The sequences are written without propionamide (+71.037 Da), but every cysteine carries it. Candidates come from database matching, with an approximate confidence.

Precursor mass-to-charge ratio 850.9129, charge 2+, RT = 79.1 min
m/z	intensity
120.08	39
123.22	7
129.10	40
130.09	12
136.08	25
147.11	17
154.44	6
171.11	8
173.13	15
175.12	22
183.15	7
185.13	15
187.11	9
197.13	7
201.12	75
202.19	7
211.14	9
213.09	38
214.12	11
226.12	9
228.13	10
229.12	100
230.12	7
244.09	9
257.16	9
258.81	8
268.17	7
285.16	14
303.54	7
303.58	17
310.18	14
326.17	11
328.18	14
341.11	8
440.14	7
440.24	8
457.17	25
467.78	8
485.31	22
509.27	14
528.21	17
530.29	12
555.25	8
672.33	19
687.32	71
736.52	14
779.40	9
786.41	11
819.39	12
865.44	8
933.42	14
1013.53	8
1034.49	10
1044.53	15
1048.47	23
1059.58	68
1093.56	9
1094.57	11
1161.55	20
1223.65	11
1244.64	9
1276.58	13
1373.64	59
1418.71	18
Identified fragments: y1 +K 147.11, y2 +Y 310.18, y4 +AQ 509.27, y5 +Y 672.33, y6 +F 819.39, y8 +S(fo)N 1048.47, y9 +L 1161.55, y10 +D 1276.58, y11 +P 1373.64, y11²⁺ 687.32, b2 +DL 229.12, b3 +V 328.18, y1-H2O 129.10, y1-NH3 130.09, a2 201.12, internal VP 197.13, internal PD 213.09, internal PDL 326.17, immonium F 120.08, immonium Y 136.08
Best hit: DLVPDLS(fo)NFYAQYK
Conf.: fairly high, 85%
Not ruled out: none of these [very low, 15%]
Modified residues: formylation on S7 | Elemental formula: C79H113N17O25 | Monoisotopic mass: 1699.8094 Da | Mass error: +1.1 ppm | Explained intensity: 53% | Cleavages seen: 10 of 13 | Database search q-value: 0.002 | Observed mass: 1699.811 Da | Order not shown by the fragments: D1-L2, S7-N8, A11-Q12

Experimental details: Organism: Bos taurus. Conditions of this sample: strain: German Holstein; material: kidney cortex and medulla; medium: total mixed ration, 15% crude protein. The digestion used trypsin. What were the spectra measured on? Q Exactive HF.